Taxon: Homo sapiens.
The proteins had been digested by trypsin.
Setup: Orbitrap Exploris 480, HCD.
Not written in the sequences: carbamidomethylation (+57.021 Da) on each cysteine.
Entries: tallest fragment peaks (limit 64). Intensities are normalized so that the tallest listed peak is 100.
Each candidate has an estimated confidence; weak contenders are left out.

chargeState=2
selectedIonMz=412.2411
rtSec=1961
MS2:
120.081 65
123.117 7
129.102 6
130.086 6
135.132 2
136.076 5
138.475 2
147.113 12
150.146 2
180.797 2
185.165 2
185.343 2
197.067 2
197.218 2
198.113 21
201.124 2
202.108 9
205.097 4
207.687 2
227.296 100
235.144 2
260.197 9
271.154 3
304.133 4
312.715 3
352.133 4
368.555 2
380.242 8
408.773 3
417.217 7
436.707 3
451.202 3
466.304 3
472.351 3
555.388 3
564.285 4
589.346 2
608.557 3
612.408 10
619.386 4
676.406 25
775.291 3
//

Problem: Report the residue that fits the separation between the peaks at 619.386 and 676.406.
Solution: Measured gap 57.020 versus residue mass 57.021: a match to glycine (G).

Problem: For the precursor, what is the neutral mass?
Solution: 822.468 Da, i.e. (m/z − 1.00728) × 2.

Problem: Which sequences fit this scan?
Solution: FGM(+15.99)VLLK (prob. 0.99)

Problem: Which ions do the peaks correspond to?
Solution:
| m/z | ion |
|---|---|
| 120.08 | Imm-F |
| 129.10 | y1-H2O |
| 130.09 | y1-NH3 |
| 147.11 | y1 |
| 205.10 | b2 |
| 260.20 | y2 |
| 304.13 | internal-GM(+15.99)V |
| 352.13 | b3 |
| 380.24 | precursor-CH4SO^2+ |
| 417.22 | internal-GM(+15.99)VL |
| 451.20 | b4 |
| 472.35 | y4 |
| 555.39 | y5-CH4SO |
| 564.29 | b5 |
| 612.41 | y6-CH4SO |
| 619.39 | y5 |
| 676.41 | y6 |

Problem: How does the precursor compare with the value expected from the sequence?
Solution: Expected m/z 412.2410; deviation +0.4 ppm.

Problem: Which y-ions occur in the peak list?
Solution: y1, y2, y4, y5 and y6.

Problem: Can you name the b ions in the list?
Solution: b2, b3, b4 and b5.